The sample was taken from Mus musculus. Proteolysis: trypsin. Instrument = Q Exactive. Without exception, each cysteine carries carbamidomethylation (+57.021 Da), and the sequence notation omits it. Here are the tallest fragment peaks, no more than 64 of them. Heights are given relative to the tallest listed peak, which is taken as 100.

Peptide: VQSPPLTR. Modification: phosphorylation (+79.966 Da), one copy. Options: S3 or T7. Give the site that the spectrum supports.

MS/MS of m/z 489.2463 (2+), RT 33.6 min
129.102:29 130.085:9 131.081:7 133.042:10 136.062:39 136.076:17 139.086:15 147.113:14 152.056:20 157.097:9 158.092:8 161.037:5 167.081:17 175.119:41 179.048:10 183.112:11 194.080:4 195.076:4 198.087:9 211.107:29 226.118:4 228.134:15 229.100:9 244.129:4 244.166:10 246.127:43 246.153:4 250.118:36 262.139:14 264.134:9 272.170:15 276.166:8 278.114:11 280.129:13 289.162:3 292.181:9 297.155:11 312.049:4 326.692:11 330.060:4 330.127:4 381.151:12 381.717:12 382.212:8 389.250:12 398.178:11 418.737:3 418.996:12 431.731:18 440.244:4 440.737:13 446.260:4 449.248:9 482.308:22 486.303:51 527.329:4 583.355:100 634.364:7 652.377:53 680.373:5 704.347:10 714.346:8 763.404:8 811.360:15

Take y(3) at 389.250, y(4) at 486.303 and y(5) at 583.355: this evidence fits S3 and not T7. The modification lies on S3, hence VQS(ph)PPLTR.

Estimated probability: 99%
Interpreted peaks:
ion	m/z
y(5)	583.355
y(6)-H3PO4	652.377
y(4)	486.303
y(1)	175.119
b(2)-NH3	211.107
b(2)	228.134
y(3)	389.250
y(6)-H3PO4++	326.692
b(3)-H3PO4	297.155
y(5)++	292.181
y(2)	276.166
y(1)-NH3	158.092